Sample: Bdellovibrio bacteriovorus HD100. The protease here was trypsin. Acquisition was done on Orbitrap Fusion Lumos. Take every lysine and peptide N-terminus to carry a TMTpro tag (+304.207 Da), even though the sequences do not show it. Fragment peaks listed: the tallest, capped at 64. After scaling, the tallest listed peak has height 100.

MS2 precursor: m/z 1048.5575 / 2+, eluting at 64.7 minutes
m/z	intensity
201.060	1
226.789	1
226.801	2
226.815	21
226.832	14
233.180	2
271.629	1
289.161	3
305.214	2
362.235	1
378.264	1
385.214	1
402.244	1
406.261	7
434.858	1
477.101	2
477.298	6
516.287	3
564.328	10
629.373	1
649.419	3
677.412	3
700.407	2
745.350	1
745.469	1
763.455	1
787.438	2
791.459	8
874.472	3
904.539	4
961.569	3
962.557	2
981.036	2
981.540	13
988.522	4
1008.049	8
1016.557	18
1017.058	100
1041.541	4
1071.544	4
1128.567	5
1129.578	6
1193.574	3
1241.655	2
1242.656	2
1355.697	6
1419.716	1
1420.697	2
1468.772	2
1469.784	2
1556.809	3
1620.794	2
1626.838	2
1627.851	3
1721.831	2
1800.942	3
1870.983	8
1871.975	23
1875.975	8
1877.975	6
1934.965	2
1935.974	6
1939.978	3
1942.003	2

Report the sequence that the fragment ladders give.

The 2+ precursor ion, m/z 1048.5575, has neutral mass 2095.100 Da.

y series (read from the C-terminus; start 19.018, water plus a proton):
y 289.161: +270.143 = a gap, perhaps N + R
y 402.244: +113.083 = L/I
y 516.287: +114.043 = N
y 629.373: +113.086 = L/I
y 700.407: +71.034 = A
y 787.438: +87.031 = S
y 874.472: +87.034 = S
y 988.522: +114.050 = N
Last y ion to MH+: 1107.59 = a gap that this step does not resolve

b ions in order from the N-terminus, measured from a proton (1.007):
b1 406.261: +405.254 = T with the terminal +304.21
b2 477.298: +71.037 = A
b3 564.328: +87.030 = S
b4 677.412: +113.084 = L/I
b5 791.459: +114.047 = N
b6 904.539: +113.080 = L/I
b7 961.569: +57.030 = G

Joining the ladders at b 961.569 and y 988.522: 147.02 = M(+15.99)

Result: TASLNLGM(+15.99)NSSALNL[gap 270.143], incomplete where a mass is shown. Mass does not tell L from I, so L stands for either.

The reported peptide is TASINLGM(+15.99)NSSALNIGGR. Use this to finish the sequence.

GGR weighs 270.144, for the gap of 270.143.
Total: 2095.102 Da calculated, 2095.100 Da from the precursor.

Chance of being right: 99%
What each peak is: 289.161 (y3); 305.214 (whole tag); 378.264 (a1); 385.214 (y4-NH3); 402.244 (y4); 406.261 (b1); 477.298 (b2); 516.287 (y5); 564.328 (b3); 629.373 (y6); 649.419 (a4); 677.412 (b4); 700.407 (y7); 787.438 (y8); 791.459 (b5); 874.472 (y9); 904.539 (b6); 961.569 (b7); 988.522 (y10); 1016.557 (precursor-CH4SO^2); 1071.544 (y11-CH4SO); 1128.567 (y12-CH4SO); 1129.578 (y12-CH4SO isotope); 1241.655 (y13-CH4SO); 1242.656 (y13-CH4SO isotope); 1355.697 (y14-CH4SO)